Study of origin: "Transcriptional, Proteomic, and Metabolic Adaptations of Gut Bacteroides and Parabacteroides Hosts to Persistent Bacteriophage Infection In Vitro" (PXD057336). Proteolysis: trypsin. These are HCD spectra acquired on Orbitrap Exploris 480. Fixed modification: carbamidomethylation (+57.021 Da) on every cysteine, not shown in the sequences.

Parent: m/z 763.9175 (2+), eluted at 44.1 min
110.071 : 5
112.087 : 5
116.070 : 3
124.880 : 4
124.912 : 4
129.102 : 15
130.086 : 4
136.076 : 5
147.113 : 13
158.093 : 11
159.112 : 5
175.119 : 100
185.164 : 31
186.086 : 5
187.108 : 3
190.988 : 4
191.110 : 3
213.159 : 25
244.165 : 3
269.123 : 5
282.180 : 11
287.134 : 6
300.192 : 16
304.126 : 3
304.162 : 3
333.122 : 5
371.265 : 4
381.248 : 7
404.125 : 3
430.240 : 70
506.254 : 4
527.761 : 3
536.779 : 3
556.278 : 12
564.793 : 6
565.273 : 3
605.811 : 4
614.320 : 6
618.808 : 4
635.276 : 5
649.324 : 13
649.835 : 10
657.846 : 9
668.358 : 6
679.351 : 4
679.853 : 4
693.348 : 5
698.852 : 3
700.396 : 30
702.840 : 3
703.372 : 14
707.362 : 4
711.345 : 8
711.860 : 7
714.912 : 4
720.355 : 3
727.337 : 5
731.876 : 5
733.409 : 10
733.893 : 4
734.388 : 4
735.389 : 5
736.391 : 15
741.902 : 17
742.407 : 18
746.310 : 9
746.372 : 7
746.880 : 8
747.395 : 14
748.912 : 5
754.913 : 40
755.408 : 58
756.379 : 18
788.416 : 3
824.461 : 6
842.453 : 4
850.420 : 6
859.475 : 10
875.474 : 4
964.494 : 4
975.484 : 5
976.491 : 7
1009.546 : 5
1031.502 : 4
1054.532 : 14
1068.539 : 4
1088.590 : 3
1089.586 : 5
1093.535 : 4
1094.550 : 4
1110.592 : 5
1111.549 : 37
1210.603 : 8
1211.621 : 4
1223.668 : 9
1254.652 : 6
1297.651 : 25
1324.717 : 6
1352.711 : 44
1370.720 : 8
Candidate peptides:
- IVSVGPDRGQTIER [99%]
Elemental formula: C64H111N21O22
Calculated monoisotopic mass: 1525.8213 Da
Error: -0.5 ppm
Matched intensity: 62%
Bond coverage: 10 of 13
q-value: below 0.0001
Protein match: Adenylosuccinate synthetase (purA, A0A412Y5X7)
Measured neutral mass: 1525.820 Da
Fragment ions:
  175.119 y(1)
  430.240 y(7)(2+)
  755.408 precursor-17(2+)
  1352.711 b(13)
  754.913 precursor-18(2+)
  1111.549 y(10)-17
  185.164 a(2)
  1297.651 y(12)-17
  213.159 b(2)
  300.192 b(3)
  703.372 y(6)
  1054.532 y(9)-17
  649.324 y(12)-17(2+)
  556.278 y(10)-17(2+)
  282.180 b(3)-18
  158.093 y(1)-17
  859.475 y(7)
  657.846 y(12)(2+)
  1223.668 b(12)
  1210.603 y(11)-17
  381.248 b(4)-18
  287.134 y(2)-17
  668.358 b(7)
  1324.717 a(13)
  824.461 b(8)
  564.793 y(10)(2+)
  614.320 y(11)(2+)
  159.112 internal-VS-28
  1110.592 b(11)
  186.086 internal-GQ
  112.087 immonium R-17
  1009.546 b(10)
  842.453 y(7)-17
  605.811 y(11)-17(2+)
  707.362 y(13)(2+)
  304.162 y(2)
  187.108 internal-VS
  698.852 y(13)-17(2+)
  527.761 y(9)-17(2+)